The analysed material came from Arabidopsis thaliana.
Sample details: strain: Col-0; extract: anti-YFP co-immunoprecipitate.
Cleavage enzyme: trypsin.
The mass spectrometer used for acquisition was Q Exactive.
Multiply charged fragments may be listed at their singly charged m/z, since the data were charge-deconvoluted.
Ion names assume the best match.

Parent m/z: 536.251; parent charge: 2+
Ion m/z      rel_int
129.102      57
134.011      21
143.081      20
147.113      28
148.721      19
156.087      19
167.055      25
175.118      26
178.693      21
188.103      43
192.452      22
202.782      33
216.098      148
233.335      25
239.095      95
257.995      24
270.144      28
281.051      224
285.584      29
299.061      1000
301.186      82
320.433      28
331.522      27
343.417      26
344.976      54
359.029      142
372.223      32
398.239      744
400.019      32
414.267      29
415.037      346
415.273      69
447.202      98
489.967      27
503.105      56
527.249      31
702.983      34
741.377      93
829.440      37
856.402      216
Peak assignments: 398.239 [y4], 856.402 [y8], 216.098 [b2], 741.377 [y7], 301.186 [y3], 129.102 [y1-H2O], 188.103 [a2], 527.249 [precursor-H2O 2+], 147.113 [y1]
Matches:
* NTDLDDPPGK	almost certain, 99%
Elemental formula: C44H70N12O19
Calculated monoisotopic mass: 1070.4880 Da
Matched intensity: 35%
Precursor neutral mass: 1070.487 Da